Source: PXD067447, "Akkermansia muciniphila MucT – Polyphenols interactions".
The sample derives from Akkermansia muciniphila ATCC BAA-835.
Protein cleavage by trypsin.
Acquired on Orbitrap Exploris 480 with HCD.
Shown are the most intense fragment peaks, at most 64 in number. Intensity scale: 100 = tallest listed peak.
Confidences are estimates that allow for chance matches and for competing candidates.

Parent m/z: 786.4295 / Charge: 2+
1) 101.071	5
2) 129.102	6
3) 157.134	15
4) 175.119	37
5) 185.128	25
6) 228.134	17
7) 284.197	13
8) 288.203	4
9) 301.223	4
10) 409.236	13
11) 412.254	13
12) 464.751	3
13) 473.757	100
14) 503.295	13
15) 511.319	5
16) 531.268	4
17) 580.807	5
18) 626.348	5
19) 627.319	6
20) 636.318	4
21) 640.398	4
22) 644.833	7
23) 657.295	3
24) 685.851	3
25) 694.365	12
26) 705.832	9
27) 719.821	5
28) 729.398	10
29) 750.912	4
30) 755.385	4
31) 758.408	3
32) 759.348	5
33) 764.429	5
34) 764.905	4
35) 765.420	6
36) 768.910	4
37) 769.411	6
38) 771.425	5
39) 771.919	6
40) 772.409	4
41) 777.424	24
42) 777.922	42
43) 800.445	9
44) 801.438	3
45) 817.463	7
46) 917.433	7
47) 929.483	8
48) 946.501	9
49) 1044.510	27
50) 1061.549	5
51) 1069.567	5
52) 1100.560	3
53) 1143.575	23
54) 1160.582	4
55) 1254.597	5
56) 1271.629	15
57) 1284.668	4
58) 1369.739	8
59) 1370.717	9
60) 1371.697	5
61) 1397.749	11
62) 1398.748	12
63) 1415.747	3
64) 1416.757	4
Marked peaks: 175.119 is y1 +R, 288.203 is y2 +L, 503.295 is y4 +SQ, 817.463 is y7 +ASR, 409.236 is y7²⁺, 946.501 is y8 +E, 473.757 is y8²⁺, 1061.549 is y9 +D, 531.268 is y9²⁺, 1160.582 is y10 +V, 580.807 is y10²⁺, 644.833 is y11²⁺ +Q, 694.365 is y12²⁺ +V, 750.912 is y13²⁺ +L, 185.128 is b2 +AL, 284.197 is b3 +V, 412.254 is b4 +Q, 511.319 is b5 +V, 626.348 is b6 +D, 755.385 is b7 +E, 1069.567 is b10 +ASR, 1284.668 is b12 +SQ, 1397.749 is b13 +L, 729.398 is y6-NH3, 800.445 is y7-NH3, 929.483 is y8-NH3, 464.751 is y8-H2O²⁺, 1044.510 is y9-NH3, 1143.575 is y10-NH3, 1271.629 is y11-NH3, 636.318 is y11-NH3²⁺, 1369.739 is y12-H2O, 1370.717 is y12-NH3, 685.851 is y12-NH3²⁺, 157.134 is a2, 777.424 is prec-H2O²⁺, 777.922 is prec-NH3²⁺, 228.134 is int(VQ), 101.071 is imm Q, 1398.748 is b13 M+1
Top candidate: ALVQVDEASRSQLR
Estimated confidence: 0.99
Precursor error: +1.1 ppm | Explained intensity: 83% | Backbone bonds with an ion: 10 of 13 | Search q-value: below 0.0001 | Species: Akkermansia muciniphila | Neutral mass: 1570.844 Da | Order not fixed by the main ion series: A8-R10, S11-Q12